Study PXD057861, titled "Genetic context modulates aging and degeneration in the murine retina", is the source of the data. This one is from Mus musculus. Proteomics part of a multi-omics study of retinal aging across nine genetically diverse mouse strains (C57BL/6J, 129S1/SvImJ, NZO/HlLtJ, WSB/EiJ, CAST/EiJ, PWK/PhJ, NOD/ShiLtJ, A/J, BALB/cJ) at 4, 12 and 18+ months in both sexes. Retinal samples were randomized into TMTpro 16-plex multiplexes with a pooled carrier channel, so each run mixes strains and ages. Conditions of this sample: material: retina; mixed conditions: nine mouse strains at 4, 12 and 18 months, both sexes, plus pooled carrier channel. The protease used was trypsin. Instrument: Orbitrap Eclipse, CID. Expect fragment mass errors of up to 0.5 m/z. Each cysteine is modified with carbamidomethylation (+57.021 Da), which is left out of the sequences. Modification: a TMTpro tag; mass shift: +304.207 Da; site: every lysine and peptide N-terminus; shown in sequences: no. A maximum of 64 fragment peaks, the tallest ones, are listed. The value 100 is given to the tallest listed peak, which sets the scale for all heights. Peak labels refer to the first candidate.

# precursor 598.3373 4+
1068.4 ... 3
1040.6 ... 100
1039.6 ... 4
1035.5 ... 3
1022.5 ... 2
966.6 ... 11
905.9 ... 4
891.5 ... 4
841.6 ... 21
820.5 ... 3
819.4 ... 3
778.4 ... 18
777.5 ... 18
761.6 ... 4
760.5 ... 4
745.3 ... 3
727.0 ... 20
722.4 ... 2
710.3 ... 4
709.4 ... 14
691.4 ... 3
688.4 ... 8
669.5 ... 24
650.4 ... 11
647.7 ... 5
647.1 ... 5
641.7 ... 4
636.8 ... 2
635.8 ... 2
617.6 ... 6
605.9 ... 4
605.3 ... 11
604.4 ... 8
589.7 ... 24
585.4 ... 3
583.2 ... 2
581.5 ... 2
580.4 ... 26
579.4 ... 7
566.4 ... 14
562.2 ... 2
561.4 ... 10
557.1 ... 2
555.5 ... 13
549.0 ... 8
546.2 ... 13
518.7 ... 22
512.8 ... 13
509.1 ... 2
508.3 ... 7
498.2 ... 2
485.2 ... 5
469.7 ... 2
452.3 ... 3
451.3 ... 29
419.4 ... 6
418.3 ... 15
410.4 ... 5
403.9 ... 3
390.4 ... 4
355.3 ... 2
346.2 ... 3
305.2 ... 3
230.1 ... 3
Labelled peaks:
451.3,y1
580.4,y2
669.5,b6++
841.6,b9++
727.0,b7++
777.5,b8++
709.4,y3
605.3,b5++
710.3,y3 M+1
691.4,y3-H2O
452.3,y1 M+1
581.5,y2 M+1
Putative peptide: KEETIQDTQEEK
Match confidence: 99%
Modifications: only the fixed ones
Molecular formula: C84[13C]21H175N19[15N]6O36
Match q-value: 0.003
Protein match: Band 4.1-like protein 2 (Epb41l2, O70318)
Residues: 166-177
Species: Mus musculus
Precursor neutral mass: 2389.320 Da